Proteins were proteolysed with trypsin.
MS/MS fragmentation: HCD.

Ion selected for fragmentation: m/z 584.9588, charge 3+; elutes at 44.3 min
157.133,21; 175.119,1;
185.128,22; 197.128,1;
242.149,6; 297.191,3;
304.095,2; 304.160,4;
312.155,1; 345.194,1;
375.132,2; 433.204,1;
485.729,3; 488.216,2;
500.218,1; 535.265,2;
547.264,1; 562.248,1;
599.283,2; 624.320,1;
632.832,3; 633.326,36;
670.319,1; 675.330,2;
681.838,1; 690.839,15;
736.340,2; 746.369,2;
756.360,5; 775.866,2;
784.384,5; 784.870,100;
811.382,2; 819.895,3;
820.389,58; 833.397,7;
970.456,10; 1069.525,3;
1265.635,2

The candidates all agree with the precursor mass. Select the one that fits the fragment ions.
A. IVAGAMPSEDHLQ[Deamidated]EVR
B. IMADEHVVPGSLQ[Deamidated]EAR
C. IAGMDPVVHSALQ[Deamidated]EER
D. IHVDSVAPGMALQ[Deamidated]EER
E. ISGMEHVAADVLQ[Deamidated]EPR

Option C.

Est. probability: 0.90
Assigned peaks: 175.119 y_1, 304.160 y_2, 433.204 y_3, 562.248 y_4, 675.330 y_5, 746.369 y_6, 833.397 y_7, 970.456 y_8, 485.729 y_8++, 1069.525 y_9, 535.265 y_9++, 1265.635 y_11, 633.326 y_11++, 690.839 y_12++, 756.360 y_13++, 784.870 y_14++, 820.389 y_15++, 547.264 y_15+++, 185.128 b_2, 242.149 b_3, 488.216 b_5, 624.320 y_11-H2O++, 681.838 y_12-H2O++, 775.866 y_14-H2O++, 811.382 y_15-H2O++, 157.133 a_2, 197.128 internal PV, 304.095 internal GMD, 312.155 internal DPV, 375.132 internal AGMD